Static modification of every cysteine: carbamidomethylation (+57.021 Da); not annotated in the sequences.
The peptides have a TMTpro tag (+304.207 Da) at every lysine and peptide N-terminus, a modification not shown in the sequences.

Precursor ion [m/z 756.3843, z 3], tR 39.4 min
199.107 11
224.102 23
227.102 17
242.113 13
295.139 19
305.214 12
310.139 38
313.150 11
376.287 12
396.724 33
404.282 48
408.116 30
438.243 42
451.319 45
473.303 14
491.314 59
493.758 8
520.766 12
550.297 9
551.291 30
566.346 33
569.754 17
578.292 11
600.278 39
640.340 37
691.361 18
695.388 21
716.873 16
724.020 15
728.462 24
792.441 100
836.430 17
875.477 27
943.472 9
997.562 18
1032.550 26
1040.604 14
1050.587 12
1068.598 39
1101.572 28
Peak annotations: 792.441 y4 | 491.314 b2 | 404.282 b1 | 451.319 y1 | 438.243 y5-98^2+ | 600.278 y7^2+ | 1068.598 b9 | 566.346 y2 | 396.724 y4^2+ | 551.291 y7-98^2+ | 408.116 int(PET(ph)) | 1101.572 y7-98 | 875.477 y5-98 | 224.102 int(PGS-18) | 695.388 y3 | 997.562 b8 | 227.102 int(PE) | 473.303 b2-18 | 1040.604 a9 | 242.113 int(PGS) | 376.287 a1 | 305.214 cleaved tag | 1050.587 b9-18 | 313.150 int(APGS) | 199.107 int(PE-28)
Plausible peptides:
1) VSPPAPGSAPET(ph)PEDK, probability 0.99
Formula: C84[13C]14H158N19[15N]4O35P
Calculated monoisotopic mass: 2266.1379 Da
Error: -3.0 ppm
Share of listed intensity explained: 73%
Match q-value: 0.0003
Protein's organism: Homo sapiens
Neutral mass: 2266.131 Da
Residues whose order the peaks leave open: P3-S8, P10-T12

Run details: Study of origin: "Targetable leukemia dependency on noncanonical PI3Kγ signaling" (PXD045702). Organism: Homo sapiens. Proteolytic enzyme: trypsin. Recorded with HCD fragmentation (instrument: Orbitrap Fusion Lumos).